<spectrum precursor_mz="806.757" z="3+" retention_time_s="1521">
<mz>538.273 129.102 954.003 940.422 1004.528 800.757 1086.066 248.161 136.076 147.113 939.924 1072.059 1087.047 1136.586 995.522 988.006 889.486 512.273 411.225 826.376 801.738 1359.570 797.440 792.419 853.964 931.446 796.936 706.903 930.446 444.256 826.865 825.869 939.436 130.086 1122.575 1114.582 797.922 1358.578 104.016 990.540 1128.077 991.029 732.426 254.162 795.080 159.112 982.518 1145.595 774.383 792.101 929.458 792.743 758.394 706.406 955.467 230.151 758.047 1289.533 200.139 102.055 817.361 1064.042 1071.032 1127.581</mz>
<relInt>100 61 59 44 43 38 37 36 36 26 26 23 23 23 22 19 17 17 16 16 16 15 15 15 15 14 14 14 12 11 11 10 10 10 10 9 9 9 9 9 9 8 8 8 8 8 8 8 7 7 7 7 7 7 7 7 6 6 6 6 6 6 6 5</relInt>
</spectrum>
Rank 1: SVTRPPLSREQVLENAETYTK
Confidence: 90%
Elemental formula: C104H172N30O36; Calculated monoisotopic mass: 2417.2551 Da; Intensity explained: 52%; Source protein: Tyrosine--tRNA ligase (Amuc_0140, B2ULU0); Organism: Akkermansia muciniphila; Neutral mass: 2417.249 Da; Order taken from the database: S1-R4, P5-L13
Ions assigned: 102.055 = Imm-E, 129.102 = y1-H2O, 130.086 = y1-NH3, 136.076 = Imm-Y, 147.113 = y1, 159.112 = a2, 230.151 = y2-H2O, 248.161 = y2, 254.162 = internal RP, 411.225 = y3, 444.256 = b4, 512.273 = y4, 732.426 = b13++, 796.936 = b14++, 797.440 = b14++ 13C, 800.757 = parent-H2O+++, 853.964 = b15++, 889.486 = b16++, 954.003 = b17++, 988.006 = y17++, 995.522 = b18-H2O++, 1004.528 = b18++, 1086.066 = b19++, 1127.581 = b20-H2O++, 1128.077 = b20-NH3++, 1136.586 = b20++

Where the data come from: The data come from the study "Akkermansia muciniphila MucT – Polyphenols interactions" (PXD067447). The sample is from Akkermansia muciniphila ATCC BAA-835. Recorded for this sample: strain: MucT (ATCC BAA-835); material: cells; medium: basal medium; treatment: vehicle control; time: 12 h. Digested with trypsin. Spectra from Orbitrap Exploris 480, fragmentation method HCD.